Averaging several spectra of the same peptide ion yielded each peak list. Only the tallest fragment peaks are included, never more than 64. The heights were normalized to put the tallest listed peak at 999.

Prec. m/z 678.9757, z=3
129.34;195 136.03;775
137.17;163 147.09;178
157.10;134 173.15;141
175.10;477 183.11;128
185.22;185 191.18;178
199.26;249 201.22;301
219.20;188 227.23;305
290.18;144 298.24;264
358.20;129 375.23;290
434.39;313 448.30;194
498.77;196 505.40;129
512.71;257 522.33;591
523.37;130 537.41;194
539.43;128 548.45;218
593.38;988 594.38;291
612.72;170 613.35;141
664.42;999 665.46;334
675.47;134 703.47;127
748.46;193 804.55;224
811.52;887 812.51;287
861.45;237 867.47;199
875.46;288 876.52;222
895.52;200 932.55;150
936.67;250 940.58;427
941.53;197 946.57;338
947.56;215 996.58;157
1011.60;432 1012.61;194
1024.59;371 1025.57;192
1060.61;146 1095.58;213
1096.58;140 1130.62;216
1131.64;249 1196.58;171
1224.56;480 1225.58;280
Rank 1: YGC[+57.0215]RPNFEAEFAAFAER [99%]
PTMs: carbamidomethylation on C3
Elemental formula: C91H127N25O27S
Explained intensity: 63%
Bonds covered: 11 of 16
Assignments:
129.34;195[?] 136.03;775[imm(Y)]
137.17;163[?] 147.09;178[?]
157.10;134[?] 173.15;141[?]
175.10;477[y1] 183.11;128[?]
185.22;185[?] 191.18;178[?]
199.26;249[?] 201.22;301[?]
219.20;188[?] 227.23;305[?]
290.18;144[?] 298.24;264[?]
358.20;129[y3-NH3] 375.23;290[y3]
434.39;313[?] 448.30;194[b7^2]
498.77;196[?] 505.40;129[?]
512.71;257[b8^2] 522.33;591[y4]
523.37;130[y4 M+1] 537.41;194[b4]
539.43;128[b9-H2O^2] 548.45;218[b9^2]
593.38;988[y5] 594.38;291[y5 M+1]
612.72;170[b10^2] 613.35;141[?]
664.42;999[y6] 665.46;334[y6 M+1]
675.47;134[?] 703.47;127[?]
748.46;193[b6 or b13-H2O^2] 804.55;224[?]
811.52;887[y7] 812.51;287[y7 M+1]
861.45;237[?] 867.47;199[a7]
875.46;288[?] 876.52;222[?]
895.52;200[b7] 932.55;150[?]
936.67;250[y16^2] 940.58;427[y8]
941.53;197[y8 M+1] 946.57;338[?]
947.56;215[?] 996.58;157[?]
1011.60;432[y9] 1012.61;194[y9 M+1]
1024.59;371[b8] 1025.57;192[b8 M+1]
1060.61;146[?] 1095.58;213[b9]
1096.58;140[b9 M+1] 1130.62;216[?]
1131.64;249[?] 1196.58;171[?]
1224.56;480[b10] 1225.58;280[b10 M+1]

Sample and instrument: Sampled organism(s): Zea mays. Method used for fragmentation: HCD. Expect fragment mass errors of up to 0.5 m/z.